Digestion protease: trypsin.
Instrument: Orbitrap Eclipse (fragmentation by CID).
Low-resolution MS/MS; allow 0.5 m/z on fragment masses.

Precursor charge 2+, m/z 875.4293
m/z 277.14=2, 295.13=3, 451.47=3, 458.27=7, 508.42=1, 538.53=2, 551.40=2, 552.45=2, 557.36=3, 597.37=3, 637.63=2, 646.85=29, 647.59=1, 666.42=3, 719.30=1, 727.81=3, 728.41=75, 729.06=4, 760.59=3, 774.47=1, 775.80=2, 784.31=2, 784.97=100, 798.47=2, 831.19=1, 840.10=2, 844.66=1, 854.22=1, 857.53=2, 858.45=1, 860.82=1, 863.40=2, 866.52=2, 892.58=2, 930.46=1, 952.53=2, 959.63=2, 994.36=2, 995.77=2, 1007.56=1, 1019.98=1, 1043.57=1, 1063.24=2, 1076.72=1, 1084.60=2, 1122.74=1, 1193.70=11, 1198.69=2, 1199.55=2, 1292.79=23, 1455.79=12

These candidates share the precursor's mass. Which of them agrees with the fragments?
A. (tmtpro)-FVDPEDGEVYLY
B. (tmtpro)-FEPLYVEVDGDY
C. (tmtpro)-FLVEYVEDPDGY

The answer is A, (tmtpro)-FVDPEDGEVYLY.

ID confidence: 99%
Identified fragments: y2 (295.13); y3 (458.27); y4 (557.36); b3 (666.42); p-H2O^2 (866.52); b6 (1007.56); y9 (1084.60); b8 (1193.70); b9 (1292.79); b10 (1455.79)